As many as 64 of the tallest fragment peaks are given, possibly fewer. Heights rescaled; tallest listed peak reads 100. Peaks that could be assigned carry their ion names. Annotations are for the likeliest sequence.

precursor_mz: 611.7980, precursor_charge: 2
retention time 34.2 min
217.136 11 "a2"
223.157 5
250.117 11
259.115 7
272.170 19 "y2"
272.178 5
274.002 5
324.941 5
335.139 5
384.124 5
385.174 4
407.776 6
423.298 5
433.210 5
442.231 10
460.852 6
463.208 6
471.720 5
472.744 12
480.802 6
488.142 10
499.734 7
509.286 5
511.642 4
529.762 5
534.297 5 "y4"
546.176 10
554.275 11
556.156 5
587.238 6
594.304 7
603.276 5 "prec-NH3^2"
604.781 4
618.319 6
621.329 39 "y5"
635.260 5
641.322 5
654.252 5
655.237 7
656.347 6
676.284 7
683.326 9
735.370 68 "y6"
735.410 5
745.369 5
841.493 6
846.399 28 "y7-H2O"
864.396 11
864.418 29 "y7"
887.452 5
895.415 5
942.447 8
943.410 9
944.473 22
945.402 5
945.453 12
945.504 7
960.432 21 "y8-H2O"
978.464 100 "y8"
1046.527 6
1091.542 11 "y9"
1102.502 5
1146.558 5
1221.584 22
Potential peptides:
  MLNENSYVPR, probability 0.99
Modified residues: none; Elemental formula: C52H83N15O17S; Calculated mass: 1221.5812 Da; Precursor mass error: +0.2 ppm; Backbone bonds with an ion: 7 of 9; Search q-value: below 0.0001; Protein: Transferrin receptor protein 1 (TFRC, A0AAA9U1C1); Location: 190-199; Species: Bos taurus

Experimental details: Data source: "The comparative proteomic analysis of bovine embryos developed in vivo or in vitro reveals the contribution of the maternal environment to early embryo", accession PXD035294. Source organism: Bos taurus. The peptides come from proteins digested with trypsin. MS instrument: timsTOF.